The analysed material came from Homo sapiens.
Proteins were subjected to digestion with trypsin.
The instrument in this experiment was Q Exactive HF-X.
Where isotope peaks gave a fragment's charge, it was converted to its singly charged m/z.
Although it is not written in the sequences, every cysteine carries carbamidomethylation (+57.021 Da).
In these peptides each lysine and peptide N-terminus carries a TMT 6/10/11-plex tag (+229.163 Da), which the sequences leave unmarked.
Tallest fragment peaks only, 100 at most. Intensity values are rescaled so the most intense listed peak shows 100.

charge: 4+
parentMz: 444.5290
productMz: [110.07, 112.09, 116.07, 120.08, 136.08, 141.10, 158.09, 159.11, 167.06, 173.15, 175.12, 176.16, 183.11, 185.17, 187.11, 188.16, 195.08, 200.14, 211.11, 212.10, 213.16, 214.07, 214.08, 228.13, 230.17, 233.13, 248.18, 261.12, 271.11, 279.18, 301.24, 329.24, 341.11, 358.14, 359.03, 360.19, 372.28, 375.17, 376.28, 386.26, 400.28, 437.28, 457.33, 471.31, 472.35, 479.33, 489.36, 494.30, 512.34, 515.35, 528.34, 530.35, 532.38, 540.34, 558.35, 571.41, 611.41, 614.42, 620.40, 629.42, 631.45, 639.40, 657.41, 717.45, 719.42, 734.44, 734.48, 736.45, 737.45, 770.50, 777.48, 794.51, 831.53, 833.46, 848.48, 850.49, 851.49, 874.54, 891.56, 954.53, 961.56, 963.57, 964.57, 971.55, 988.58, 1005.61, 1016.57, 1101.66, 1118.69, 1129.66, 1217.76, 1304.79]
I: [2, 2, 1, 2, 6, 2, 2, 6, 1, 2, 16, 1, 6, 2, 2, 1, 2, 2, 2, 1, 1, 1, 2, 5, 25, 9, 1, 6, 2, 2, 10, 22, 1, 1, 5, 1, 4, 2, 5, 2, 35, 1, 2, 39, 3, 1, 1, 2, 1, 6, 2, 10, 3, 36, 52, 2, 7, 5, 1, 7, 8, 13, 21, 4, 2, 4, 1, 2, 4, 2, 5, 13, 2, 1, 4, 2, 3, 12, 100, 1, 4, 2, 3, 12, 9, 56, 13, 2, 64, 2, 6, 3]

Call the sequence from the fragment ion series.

Precursor m/z 444.5290 at 4+ works out to 1774.087 Da neutral mass.

Series: y; read from: C-terminus; start: water plus a proton (19.018):
y1 175.12: +156.10 = R
y2 532.38: +357.26 = K(+229.16)
y3 631.45: +99.07 = V
y4 794.51: +163.06 = Y
y5 891.56: +97.05 = P
y6 1005.61: +114.05 = N
y7 1118.69: +113.08 = L/I
y8 1217.76: +99.07 = V
y9 1304.79: +87.03 = S
Going from the last y ion to the whole peptide (MH+): 470.30 = a mass that would fit L/I + Q, after taking off the terminal +229.16

Starting from a proton (1.007), the b series reads from the N-terminus:
b1 329.24: +328.23 = V with the terminal +229.16
b2 400.28: +71.04 = A
b3 471.31: +71.03 = A
b4 558.35: +87.04 = S
b5 657.41: +99.06 = V
b6 770.50: +113.09 = L/I

Match: VAASVLNPYVKR, calculated mass 1774.087 Da. Note that the steps do not separate L from I.

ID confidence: firm, 99%
Labelled peaks: 112.09 -> immonium R-NH3; 136.08 -> immonium Y; 158.09 -> y1-NH3; 159.11 -> internal SV-CO; 175.12 -> y1; 185.17 -> internal VL-CO; 187.11 -> internal SV; 200.14 -> internal LN-CO; 212.10 -> internal NP; 213.16 -> internal VL; 228.13 -> internal LN; 230.17 -> intact tag; 233.13 -> internal PY-CO; 261.12 -> internal PY; 301.24 -> a1; 329.24 -> b1; 360.19 -> internal PYV; 372.28 -> a2; 375.17 -> internal NPY; 400.28 -> b2; 457.33 -> internal VK; 471.31 -> b3; 515.35 -> y2-NH3; 530.35 -> a4; 532.38 -> y2; 540.34 -> b4-H2O; 558.35 -> b4; 614.42 -> y3-NH3; 620.40 -> internal YVK; 629.42 -> a5; 631.45 -> y3; 639.40 -> b5-H2O; 657.41 -> b5; 717.45 -> internal PYVK; 770.50 -> b6; 777.48 -> y4-NH3; 794.51 -> y4; 874.54 -> y5-NH3; 891.56 -> y5; 964.57 -> b8-NH3; 988.58 -> y6-NH3; 1005.61 -> y6; 1101.66 -> y7-NH3; 1118.69 -> y7; 1217.76 -> y8; 1304.79 -> y9